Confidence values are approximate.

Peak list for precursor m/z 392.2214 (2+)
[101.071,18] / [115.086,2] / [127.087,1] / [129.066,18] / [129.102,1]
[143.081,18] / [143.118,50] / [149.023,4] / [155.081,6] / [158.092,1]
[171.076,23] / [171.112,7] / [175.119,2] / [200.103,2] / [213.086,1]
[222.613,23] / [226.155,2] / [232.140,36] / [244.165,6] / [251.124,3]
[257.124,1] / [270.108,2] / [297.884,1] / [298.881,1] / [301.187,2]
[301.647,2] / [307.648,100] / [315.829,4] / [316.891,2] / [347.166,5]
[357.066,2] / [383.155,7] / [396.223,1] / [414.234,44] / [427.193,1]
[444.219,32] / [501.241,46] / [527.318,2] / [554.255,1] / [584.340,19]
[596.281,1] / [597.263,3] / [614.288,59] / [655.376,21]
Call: GAAGIP[+15.9949]GPK
Certainty: 90%
Other possibilities: -
Formula: C34H58N10O11
Cleavages seen: 6 of 8
Neutral mass: 782.428 Da
Order not fixed by the main ion series: G1-A2, P8-K9
Marked peaks:
mz,ion
244.165,y2+
301.187,y3+
414.234,y4+
527.318,y5+
584.340,y6+
655.376,y7+
129.066,b2+
200.103,b3+
257.124,b4+
129.102,y1-H2O+
226.155,y2-H2O+
396.223,y4-H2O+
101.071,a2+

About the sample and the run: Species of origin: Xenopus laevis. Enzymatic digestion was performed using trypsin. The peptides were measured on Q Exactive HF-X. Fragments with a clear isotope pattern were recalculated as singly charged ions.